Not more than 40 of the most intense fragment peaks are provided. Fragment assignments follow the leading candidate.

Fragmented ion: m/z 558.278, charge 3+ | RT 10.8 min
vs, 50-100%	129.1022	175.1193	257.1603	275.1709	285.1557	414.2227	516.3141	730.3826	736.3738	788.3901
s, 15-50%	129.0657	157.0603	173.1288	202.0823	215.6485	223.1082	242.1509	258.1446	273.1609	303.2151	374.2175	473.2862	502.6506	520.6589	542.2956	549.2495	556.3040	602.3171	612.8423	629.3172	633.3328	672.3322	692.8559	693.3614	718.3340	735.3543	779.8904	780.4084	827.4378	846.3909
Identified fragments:
129.10	y1-H2O
202.08	b3
303.22	y2
414.22	y7 2+
556.30	y9 2+
612.84	y10 2+
633.33	y5
692.86	y11 2+
693.36	y11 2+ 13C
718.33	b7
730.38	y6
736.37	y12 2+
779.89	y13 2+
827.44	y7
846.39	b8
Hits:
  GGSSC(cam)LRQPPSQDRK [near certain]
Intensity explained: 41%
Bond coverage: 10 of 14
Taxon: Homo sapiens
Neutral mass: 1671.812 Da

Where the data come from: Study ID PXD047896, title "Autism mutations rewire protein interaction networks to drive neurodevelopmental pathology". The sample originates from Homo sapiens. The sample: method: Orbitrap Fusion Lumos, label-free. Digestion protease: trypsin. Precursors were fragmented using HCD.